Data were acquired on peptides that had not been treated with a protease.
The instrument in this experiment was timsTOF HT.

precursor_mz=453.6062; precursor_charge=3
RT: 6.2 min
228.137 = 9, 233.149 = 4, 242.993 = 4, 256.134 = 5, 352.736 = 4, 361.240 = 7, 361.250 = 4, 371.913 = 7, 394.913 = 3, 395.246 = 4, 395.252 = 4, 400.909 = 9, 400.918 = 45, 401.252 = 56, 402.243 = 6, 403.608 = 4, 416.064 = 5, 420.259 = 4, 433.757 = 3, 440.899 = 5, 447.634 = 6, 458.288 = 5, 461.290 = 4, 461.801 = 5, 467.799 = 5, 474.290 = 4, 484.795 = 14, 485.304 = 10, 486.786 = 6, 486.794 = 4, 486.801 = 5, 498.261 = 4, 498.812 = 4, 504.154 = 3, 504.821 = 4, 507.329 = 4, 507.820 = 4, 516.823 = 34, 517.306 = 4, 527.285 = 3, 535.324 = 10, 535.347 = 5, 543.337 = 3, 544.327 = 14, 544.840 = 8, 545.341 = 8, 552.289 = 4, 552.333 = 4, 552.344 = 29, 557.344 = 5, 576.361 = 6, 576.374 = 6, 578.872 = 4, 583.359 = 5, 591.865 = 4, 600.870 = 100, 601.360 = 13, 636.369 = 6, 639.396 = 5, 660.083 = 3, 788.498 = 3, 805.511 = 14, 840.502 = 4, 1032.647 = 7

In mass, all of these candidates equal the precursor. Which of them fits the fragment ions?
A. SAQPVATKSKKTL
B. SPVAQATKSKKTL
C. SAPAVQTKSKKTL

(C)

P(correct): 99%
Ions assigned: y11 2+ 600.870, y9 2+ 516.823, y10 2+ 552.344, y7 805.511, a3 228.137, y3 361.240, y9 1032.647, y5 576.374, y8-H2O 2+ 458.288, y6 2+ 352.736, y2 233.149, y11-H2O 2+ 591.865, y9-H2O 2+ 507.820, y7-NH3 788.498, y10-H2O 2+ 543.337